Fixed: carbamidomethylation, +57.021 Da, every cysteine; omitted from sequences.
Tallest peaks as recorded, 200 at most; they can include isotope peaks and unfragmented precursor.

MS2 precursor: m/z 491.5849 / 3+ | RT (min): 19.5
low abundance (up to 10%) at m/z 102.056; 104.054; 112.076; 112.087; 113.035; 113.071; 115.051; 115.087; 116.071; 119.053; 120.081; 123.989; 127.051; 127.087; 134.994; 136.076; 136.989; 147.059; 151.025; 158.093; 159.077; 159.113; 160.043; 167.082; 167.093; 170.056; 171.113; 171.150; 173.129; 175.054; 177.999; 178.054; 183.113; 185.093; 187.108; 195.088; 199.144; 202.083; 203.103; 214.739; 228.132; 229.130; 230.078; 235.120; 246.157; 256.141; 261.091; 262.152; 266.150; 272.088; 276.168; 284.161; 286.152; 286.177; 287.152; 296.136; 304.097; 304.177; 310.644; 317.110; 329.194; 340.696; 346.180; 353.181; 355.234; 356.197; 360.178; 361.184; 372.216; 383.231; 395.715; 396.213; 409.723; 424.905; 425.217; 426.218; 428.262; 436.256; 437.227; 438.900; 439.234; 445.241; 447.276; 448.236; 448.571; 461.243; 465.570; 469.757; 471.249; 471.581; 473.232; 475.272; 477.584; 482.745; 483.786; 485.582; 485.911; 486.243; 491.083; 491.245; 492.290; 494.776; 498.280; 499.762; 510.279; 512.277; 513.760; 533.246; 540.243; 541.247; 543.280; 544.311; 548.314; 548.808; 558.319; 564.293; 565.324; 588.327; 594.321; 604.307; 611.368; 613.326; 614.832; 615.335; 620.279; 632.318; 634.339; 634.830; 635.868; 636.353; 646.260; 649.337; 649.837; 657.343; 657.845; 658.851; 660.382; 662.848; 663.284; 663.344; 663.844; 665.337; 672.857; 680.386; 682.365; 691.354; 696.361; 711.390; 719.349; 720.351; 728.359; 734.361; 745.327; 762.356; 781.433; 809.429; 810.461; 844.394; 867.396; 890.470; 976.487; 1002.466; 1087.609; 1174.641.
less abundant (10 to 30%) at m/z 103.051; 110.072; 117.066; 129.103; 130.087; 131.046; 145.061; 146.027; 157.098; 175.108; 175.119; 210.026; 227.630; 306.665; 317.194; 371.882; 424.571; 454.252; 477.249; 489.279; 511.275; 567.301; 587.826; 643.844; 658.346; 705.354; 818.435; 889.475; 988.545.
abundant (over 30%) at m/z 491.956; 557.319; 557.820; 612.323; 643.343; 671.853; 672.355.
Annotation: {"103.051": "a1", "104.054": "a1+i", "110.072": "imm H", "112.087": "imm R-NH3", "115.051": "GG internal", "120.081": "imm F", "131.046": "b1", "158.093": "y1-NH3", "159.077": "TG internal", "167.093": "GH-CO internal", "170.056": "b2-H2O", "171.150": "VV-CO internal", "175.119": "y1", "195.088": "GH internal", "199.144": "VV internal", "227.630": "y4²⁺", "228.132": "y4²⁺+i", "229.130": "y2-NH3", "230.078": "GGD internal", "246.157": "y2", "256.141": "y5²⁺", "296.136": "TGH internal", "304.177": "FR internal", "306.665": "y6²⁺", "317.194": "y3", "356.197": "y7²⁺", "437.227": "y4-NH3", "448.236": "y13³⁺", "448.571": "y13³⁺+i", "454.252": "y4", "475.272": "y9-NH3²⁺", "483.786": "y9²⁺", "485.582": "precursor-H2O³⁺", "485.911": "precursor-NH3³⁺", "486.243": "precursor-NH3³⁺+i", "511.275": "y5", "512.277": "y5+i", "548.314": "y10-H2O²⁺", "548.808": "y10-NH3²⁺", "557.319": "y10²⁺", "557.820": "y10²⁺+i", "558.319": "y10²⁺+2i", "612.323": "y6", "613.326": "y6+i", "614.832": "y11²⁺", "615.335": "y11²⁺+i", "634.339": "y12-H2O²⁺", "634.830": "y12-NH3²⁺", "643.343": "y12²⁺", "643.844": "y12²⁺+i", "646.260": "b6-NH3", "662.848": "y13-H2O²⁺", "663.284": "b6", "663.344": "y13-NH3²⁺", "663.844": "y13-NH3²⁺+i", "671.853": "y13²⁺", "672.355": "y13²⁺+i", "672.857": "y13²⁺+2i", "711.390": "y7", "734.361": "a7", "745.327": "b7-NH3", "762.356": "b7", "810.461": "y8", "844.394": "b8-NH3", "1002.466": "b10-NH3"}
Putative peptide: (+43.01)-SGGDFRVVTGHAAR (prob. 90%)
Modifications: carbamylation on the N-terminus | Theoretical neutral mass: 1471.7280 Da | Error: +3.3 ppm | Intensity explained: 49% | Protein: Right handed beta helix domain-containing protein (NITINOP_2435, A0A0S4KUD4) | Location: 443-456 | Measured neutral mass: 1471.733 Da | Order taken from the database: none

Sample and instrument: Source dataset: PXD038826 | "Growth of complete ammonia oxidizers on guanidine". Source organism: Candidatus Nitrospira inopinata. Proteomics of the comammox bacterium Nitrospira inopinata grown on guanidine or ammonium as sole substrate. The design compares protein expression between the two substrate treatments, with replicate cultures. Proteins were subjected to digestion with trypsin. Tandem mass spectra were obtained on Q Exactive HF by means of HCD fragmentation.